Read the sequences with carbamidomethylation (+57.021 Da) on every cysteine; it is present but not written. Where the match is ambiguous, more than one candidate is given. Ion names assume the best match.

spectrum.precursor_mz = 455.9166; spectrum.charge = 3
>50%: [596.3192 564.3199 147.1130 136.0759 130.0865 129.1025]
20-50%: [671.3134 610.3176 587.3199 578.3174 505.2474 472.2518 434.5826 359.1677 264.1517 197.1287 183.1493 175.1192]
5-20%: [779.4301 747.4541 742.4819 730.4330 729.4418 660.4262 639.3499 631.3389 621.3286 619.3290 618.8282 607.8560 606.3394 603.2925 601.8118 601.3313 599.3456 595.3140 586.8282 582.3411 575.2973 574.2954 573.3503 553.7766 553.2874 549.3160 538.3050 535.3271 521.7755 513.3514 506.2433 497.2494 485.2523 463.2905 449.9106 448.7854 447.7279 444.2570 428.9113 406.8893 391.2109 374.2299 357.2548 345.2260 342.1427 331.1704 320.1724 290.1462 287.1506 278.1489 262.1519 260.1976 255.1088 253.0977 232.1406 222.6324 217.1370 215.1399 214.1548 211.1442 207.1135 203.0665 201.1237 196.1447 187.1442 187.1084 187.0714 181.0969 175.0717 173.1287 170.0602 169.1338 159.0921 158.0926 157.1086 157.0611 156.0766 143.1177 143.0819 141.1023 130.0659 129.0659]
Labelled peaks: 129.1025 y1-18, 130.0865 y1-17, 147.1130 y1, 434.5826 precursor-64^3, 359.1677 b3, 472.2518 b4, 505.2474 b8^2, 610.3176 b10^2, 747.4541 y6, 553.7766 b9^2, 444.2570 a4, 175.0717 a2, 203.0665 b2, 449.9106 precursor-18^3, 513.3514 y4, 391.2109 internal SFR, 342.1427 b3-17, 730.4330 y6-17, 660.4262 y5, 331.1704 a3, 374.2299 y6^2, 631.3389 y10-17^2, 582.3411 y9^2, 260.1976 y2, 729.4418 y6-18
Candidate: SDRLM(+15.99)SFRPIK, 0.99
Formula: C59H100N18O17S | Explained intensity: 37% | Bond coverage: 9 of 10

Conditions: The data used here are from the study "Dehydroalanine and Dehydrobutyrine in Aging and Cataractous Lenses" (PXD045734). Sample source (organism): Homo sapiens. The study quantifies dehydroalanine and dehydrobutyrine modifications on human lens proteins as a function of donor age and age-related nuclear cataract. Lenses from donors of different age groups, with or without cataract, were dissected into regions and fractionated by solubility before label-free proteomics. Experimental condition: material: lens fiber cells; extract: urea-insoluble fraction; lens region: inner nucleus. Cleaved with trypsin. The spectra come from Q Exactive, and fragmentation was by HCD.